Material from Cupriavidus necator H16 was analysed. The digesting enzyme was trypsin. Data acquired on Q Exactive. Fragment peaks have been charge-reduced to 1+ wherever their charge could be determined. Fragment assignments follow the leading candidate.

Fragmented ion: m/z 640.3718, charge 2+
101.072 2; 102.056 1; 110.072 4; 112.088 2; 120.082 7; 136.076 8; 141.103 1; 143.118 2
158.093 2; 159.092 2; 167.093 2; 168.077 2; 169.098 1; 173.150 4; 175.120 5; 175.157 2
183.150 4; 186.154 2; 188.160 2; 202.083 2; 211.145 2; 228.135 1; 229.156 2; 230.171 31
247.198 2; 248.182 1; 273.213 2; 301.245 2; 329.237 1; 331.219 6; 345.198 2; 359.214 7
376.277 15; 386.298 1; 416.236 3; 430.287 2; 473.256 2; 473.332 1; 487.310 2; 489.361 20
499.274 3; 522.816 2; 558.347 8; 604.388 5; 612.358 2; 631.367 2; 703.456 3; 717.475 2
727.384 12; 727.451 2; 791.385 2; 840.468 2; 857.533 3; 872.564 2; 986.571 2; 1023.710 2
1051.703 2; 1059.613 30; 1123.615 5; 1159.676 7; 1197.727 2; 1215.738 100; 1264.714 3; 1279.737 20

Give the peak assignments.
376.277 (y1); 489.361 (y2); 604.388 (y3); 717.475 (y4); 359.214 (b1); 416.236 (b2); 791.385 (b5); 857.533 (y6-CH4SO); 499.274 (b3-CH4SO); 612.358 (b4-CH4SO); 727.384 (b5-CH4SO); 840.468 (b6-CH4SO); 331.219 (a1); 631.367 (precursor-H2O²⁺); 1279.737 (precursor); 102.056 (Imm-E); 230.171 (intact tag)

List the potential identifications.
[TMT6plex]-EGM[Oxidation]IDLK[TMT6plex], probability 99%